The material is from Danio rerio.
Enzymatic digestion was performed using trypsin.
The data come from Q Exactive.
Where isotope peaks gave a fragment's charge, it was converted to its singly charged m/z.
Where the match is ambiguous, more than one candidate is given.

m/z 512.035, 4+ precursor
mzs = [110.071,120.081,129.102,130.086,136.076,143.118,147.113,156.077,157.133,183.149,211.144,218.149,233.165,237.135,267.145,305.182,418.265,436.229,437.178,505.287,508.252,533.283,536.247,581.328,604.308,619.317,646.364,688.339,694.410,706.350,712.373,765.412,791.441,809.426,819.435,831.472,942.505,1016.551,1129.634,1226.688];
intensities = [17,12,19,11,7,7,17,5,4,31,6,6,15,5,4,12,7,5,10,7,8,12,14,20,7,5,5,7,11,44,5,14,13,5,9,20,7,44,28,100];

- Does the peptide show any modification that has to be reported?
  No.

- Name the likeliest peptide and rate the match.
  SPDHVLGLPIGQHIYLSAK (confidence 99%)

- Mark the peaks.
  110.071: H immonium, 129.102: y1-H2O, 130.086: y1-NH3, 136.076: Y immonium, 147.113: y1, 183.149: internal LP-CO, 211.144: internal LP, 218.149: y2, 237.135: internal HV, 305.182: y3, 418.265: y4, 436.229: internal IGQH, 437.178: b4, 508.252: a5, 533.283: internal PIGQH, 536.247: b5, 581.328: y5, 619.317: internal PDHVLG, 646.364: internal PIGQHI, 688.339: b7-H2O, 694.410: y6, 706.350: b7, 791.441: a8, 819.435: b8, 831.472: y7, 942.505: y8-NH3, 1016.551: y9, 1129.634: y10, 1226.688: y11